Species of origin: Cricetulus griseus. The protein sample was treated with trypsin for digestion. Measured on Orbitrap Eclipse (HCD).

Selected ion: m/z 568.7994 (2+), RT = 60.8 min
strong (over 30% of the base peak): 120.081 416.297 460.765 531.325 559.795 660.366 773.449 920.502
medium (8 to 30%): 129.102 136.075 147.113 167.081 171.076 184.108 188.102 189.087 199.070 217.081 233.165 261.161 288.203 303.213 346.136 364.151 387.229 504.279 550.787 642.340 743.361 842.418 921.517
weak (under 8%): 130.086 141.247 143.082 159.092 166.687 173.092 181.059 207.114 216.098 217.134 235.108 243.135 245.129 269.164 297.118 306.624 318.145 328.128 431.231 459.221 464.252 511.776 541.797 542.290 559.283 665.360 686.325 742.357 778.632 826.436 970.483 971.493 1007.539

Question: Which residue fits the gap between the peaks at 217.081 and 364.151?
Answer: Here the gap is 147.070, a match for phenylalanine (F) with its residue mass of 147.068.

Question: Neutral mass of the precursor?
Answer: The calculation (m/z − 1.00728) × 2 returns 1135.584 Da.

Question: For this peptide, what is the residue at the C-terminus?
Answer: Lysine [K].

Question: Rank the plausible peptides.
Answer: ESFLEDIRK
Probability: 99%

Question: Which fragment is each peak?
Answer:
- y1, 147.113
- y2, 303.213
- y3, 416.297
- y4, 531.325
- y5, 660.366
- y6, 773.449
- y6++, 387.229
- y7++, 460.765
- y8, 1007.539
- y8++, 504.279
- b2, 217.081
- b3, 364.151
- y1-H2O, 129.102
- y1-NH3, 130.086
- b2-H2O, 199.070
- b3-H2O, 346.136
- b4-H2O, 459.221
- a2, 189.087
- precursor-H2O++, 559.795
- SF-CO internal, 207.114
- FL-CO internal, 233.165
- SF internal, 235.108
- LE internal, 243.135
- FL internal, 261.161
- F immonium, 120.081

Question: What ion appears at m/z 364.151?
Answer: The peak at m/z 364.151 is b3: the first 3 residues (ESF), charge 1+.

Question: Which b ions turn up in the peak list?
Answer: b2 and b3.